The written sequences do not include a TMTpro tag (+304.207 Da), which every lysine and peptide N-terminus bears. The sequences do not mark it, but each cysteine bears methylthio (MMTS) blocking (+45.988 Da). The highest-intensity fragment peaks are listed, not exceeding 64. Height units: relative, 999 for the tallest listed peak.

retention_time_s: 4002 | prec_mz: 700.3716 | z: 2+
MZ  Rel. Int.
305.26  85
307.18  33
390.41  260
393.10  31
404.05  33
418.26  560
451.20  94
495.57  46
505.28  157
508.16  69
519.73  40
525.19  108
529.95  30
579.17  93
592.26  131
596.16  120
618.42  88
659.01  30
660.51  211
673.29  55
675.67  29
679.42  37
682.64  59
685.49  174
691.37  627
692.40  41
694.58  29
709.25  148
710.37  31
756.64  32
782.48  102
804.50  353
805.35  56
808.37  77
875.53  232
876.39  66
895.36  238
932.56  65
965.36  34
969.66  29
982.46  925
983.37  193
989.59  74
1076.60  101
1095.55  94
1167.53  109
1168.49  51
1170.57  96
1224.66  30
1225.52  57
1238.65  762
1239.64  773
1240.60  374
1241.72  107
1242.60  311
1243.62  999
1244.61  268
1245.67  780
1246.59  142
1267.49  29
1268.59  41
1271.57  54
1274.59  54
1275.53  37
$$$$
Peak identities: 525.19 [y5]; 596.16 [y6 +A]; 709.25 [y7 +L]; 808.37 [y8 +V]; 895.36 [y9 +S]; 982.46 [y10 +S]; 418.26 [b1 +I]; 505.28 [b2 +S]; 592.26 [b3 +S]; 804.50 [b5 +VL]; 875.53 [b6 +A]; 932.56 [b7 +G]; 989.59 [b8 +G]; 1076.60 [b9 +S]; 1225.52 [b10 +C]; 393.10 [y3-H2O]; 508.16 [y5-NH3]; 579.17 [y6-NH3]; 965.36 [y10-NH3]; 673.29 [b4-H2O]; 390.41 [a1]; 710.37 [y7 M+1]; 805.35 [b5 M+1]; 876.39 [b6 M+1]; 983.37 [y10 M+1]
Potential peptides:
1. ISSVLAGGSCR (prob. 99%)
Modifications: only the fixed ones
Chemical formula: C51[13C]7H103N15[15N]2O18S2
Mass error: +0.2 ppm
Intensity explained: 38%

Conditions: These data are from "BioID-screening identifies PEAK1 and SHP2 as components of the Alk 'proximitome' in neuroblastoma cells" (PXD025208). Taxonomy: Homo sapiens. Sample details: strain: neuroblastoma cell line expressing inducible ALK-BirA*; material: cells; extract: streptavidin pull-down of biotinylated proteins. Enzymatic digestion was performed using trypsin. These are CID spectra acquired on Orbitrap Fusion Lumos. Fragment masses are of low resolution, good to about 0.5 m/z.